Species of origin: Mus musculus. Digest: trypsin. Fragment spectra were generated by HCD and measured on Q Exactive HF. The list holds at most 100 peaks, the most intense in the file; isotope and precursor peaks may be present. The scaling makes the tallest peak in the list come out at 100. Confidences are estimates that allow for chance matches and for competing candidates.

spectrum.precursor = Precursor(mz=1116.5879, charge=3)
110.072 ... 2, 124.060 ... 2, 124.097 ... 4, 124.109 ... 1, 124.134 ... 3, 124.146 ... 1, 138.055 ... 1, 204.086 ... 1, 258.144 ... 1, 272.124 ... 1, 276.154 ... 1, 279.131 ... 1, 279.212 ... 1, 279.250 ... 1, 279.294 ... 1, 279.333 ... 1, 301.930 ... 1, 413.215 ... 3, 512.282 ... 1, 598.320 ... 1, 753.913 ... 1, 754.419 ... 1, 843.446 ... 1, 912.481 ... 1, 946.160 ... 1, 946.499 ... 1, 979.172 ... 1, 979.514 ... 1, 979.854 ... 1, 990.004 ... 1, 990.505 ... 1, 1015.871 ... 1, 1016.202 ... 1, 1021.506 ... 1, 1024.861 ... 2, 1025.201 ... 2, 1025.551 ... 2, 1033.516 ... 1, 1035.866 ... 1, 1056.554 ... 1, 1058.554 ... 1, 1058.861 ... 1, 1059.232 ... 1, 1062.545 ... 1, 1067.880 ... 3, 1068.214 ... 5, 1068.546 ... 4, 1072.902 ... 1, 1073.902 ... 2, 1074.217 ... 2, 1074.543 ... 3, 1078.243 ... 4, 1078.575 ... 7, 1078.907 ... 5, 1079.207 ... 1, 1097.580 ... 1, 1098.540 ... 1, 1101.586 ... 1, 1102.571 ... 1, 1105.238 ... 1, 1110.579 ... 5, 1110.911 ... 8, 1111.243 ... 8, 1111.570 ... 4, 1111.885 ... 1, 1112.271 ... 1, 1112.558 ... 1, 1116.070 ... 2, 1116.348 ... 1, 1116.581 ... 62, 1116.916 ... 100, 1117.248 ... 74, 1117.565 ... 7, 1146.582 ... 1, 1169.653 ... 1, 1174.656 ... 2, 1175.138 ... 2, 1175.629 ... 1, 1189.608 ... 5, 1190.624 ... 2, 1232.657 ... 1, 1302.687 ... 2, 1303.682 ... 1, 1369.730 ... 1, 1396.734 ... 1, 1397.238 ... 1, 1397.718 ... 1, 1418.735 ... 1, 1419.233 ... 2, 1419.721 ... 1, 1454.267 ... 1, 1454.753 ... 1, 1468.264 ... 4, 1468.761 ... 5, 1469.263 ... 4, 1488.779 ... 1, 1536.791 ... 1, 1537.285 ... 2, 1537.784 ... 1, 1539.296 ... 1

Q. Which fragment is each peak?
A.
  110.072 immonium H
  258.144 y_2-18
  272.124 b_3
  276.154 y_2
  413.215 y_3
  512.282 y_4
  753.913 y_13^2+
  754.419 y_13^2+ 13C
  843.446 y_7
  990.004 b_19^2+
  990.505 y_18^2+
  1033.516 b_20^2+
  1056.554 y_9
  1059.232 y_29^3+
  1078.243 y_30^3+
  1078.575 y_30^3+ 13C
  1078.907 y_30^3+ 13C2
  1110.579 p-18^3+
  1110.911 p-18^3+ 13C
  1111.243 p-18^3+ 13C2
  1111.570 p-18^3+ 13C3
  1116.581 p^3+
  1116.916 p^3+ 13C
  1117.248 p^3+ 13C2
  1146.582 b_22^2+
  1169.653 y_10
  1174.656 y_21^2+
  1396.734 y_25^2+
  1397.238 y_25^2+ 13C
  1418.735 b_27^2+
  1419.233 b_27^2+ 13C
  1468.264 b_28^2+
  1468.761 b_28^2+ 13C
  1469.263 b_28^2+ 13C2
  1488.779 y_13-18
  1536.791 b_29^2+
  1537.285 b_29^2+ 13C
  1537.784 b_29^2+ 13C2

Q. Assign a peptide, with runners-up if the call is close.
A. DGVANVSIEDRVISLSGEHSIIGRTMVVHEK, 0.99